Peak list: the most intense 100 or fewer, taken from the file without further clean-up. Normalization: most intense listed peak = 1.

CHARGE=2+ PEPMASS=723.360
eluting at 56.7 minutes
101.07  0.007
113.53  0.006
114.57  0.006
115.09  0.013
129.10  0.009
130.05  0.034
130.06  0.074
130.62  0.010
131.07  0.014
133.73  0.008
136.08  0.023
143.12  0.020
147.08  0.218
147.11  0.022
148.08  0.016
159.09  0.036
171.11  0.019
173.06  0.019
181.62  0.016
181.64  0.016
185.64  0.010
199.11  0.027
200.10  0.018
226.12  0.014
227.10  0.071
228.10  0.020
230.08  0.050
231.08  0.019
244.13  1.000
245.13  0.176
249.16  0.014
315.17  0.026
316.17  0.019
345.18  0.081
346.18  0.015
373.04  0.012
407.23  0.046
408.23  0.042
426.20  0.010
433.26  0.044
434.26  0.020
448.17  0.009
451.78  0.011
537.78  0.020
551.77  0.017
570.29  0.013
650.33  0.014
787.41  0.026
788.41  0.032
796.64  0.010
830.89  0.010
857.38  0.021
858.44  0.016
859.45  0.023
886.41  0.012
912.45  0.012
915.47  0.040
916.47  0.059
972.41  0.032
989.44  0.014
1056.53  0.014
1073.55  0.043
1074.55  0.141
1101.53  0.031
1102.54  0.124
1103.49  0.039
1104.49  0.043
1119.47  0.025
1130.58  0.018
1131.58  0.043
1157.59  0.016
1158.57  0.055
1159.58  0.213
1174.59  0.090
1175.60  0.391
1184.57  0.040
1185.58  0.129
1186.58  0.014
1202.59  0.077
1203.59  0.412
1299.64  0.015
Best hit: YLRPQEAGWTPQ
Confidence in the match: 99%
Formula: C66H96N18O19
Monoisotopic mass: 1444.7099 Da
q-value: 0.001
Measured neutral mass: 1444.705 Da
Peptide ends: one end was not made by the enzyme
Residues whose order the peaks leave open: Y1-R3, P4-E6
Labelled peaks: Q immonium (101.07), y1-NH3 (130.05), Y immonium (136.08), y1 (147.08), y1+i (148.08), W immonium (159.09), int TP-CO (171.11), int TP (199.11), y2-H2O (226.12), y2-NH3 (227.10), y2-NH3+i (228.10), y2 (244.13), y2+i (245.13), a2 (249.16), y3 (345.18), y3+i (346.18), int PQEA (426.20), b3 (433.26), b3+i (434.26), b11^2 (650.33), b6 (787.41), b7 (858.44), b8 (915.47), a9 (1073.55), b9 (1101.53), a10 (1174.59), b10-H2O (1184.57), b10-NH3 (1185.58), b10-NH3+i (1186.58), b10 (1202.59), b11 (1299.64)

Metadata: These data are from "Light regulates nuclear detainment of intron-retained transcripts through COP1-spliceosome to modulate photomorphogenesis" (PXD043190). The sample is from Arabidopsis thaliana. Recorded for this sample: genotype: DCS2 overexpression (YFP tag); treatment: immunoprecipitation bait DCS2 (YFP tag). The enzyme used for digestion was trypsin. The instrument was Orbitrap Fusion, and the fragmentation method was HCD.